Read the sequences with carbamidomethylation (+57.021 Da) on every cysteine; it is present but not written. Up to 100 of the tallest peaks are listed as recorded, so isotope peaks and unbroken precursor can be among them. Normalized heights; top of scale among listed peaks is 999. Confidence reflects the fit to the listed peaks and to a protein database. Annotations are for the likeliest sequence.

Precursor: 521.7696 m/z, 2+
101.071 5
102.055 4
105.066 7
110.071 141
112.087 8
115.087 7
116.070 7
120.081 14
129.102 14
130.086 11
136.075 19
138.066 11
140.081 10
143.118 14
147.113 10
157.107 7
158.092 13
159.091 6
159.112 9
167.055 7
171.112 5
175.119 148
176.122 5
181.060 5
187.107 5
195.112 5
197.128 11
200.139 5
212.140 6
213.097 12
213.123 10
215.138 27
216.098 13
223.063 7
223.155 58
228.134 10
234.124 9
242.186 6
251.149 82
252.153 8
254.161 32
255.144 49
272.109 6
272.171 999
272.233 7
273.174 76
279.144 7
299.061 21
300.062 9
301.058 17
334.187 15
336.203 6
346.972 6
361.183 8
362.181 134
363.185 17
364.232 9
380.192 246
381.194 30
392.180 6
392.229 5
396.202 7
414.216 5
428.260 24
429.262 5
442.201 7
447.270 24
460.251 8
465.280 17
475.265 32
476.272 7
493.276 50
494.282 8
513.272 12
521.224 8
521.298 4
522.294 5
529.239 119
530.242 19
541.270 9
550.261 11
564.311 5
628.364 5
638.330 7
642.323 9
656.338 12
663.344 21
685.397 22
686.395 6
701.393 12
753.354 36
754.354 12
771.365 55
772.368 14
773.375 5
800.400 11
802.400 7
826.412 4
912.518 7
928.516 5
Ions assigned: 175.119 y1 | 272.171 y2 | 550.261 y4 | 663.344 y5 | 800.400 y6 | 380.192 b3 | 493.276 b4 | 656.338 b5 | 771.365 b6 | 157.107 y1-H2O | 158.092 y1-NH3 | 254.161 y2-H2O | 255.144 y2-NH3 | 362.181 b3-H2O | 475.265 b4-H2O | 638.330 b5-H2O | 753.354 b6-H2O | 102.055 a1 | 215.138 a2 | 465.280 a4 | 223.155 internal LH-CO | 251.149 internal LH | 364.232 internal LHI | 392.180 internal IYD | 529.239 internal HIYD | 110.071 imm. H | 112.087 imm. R-NH3 | 136.075 imm. Y | 176.122 y1 isotope | 252.153 internal LH isotope | 273.174 y2 isotope | 363.185 b3-H2O isotope | 381.194 b3 isotope | 476.272 b4-H2O isotope | 494.282 b4 isotope | 530.242 internal HIYD isotope | 754.354 b6-H2O isotope | 772.368 b6 isotope | 773.375 b6 2nd isotope
Best hit: ELHIYDPR [99%]
Molecular formula: C47H71N13O14
Theoretical neutral mass: 1041.5243 Da
Bond coverage: 6 of 7
Organism: Dictyostelium discoideum

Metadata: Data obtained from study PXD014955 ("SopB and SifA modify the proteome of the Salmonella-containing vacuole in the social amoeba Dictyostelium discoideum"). Species in the dataset: Dictyostelium discoideum and Salmonella enterica subsp. enterica serovar Typhimurium str. 14028S. The sample: fraction: gel slice 5. The digesting enzyme was trypsin. Instrument and fragmentation method: Q Exactive, HCD.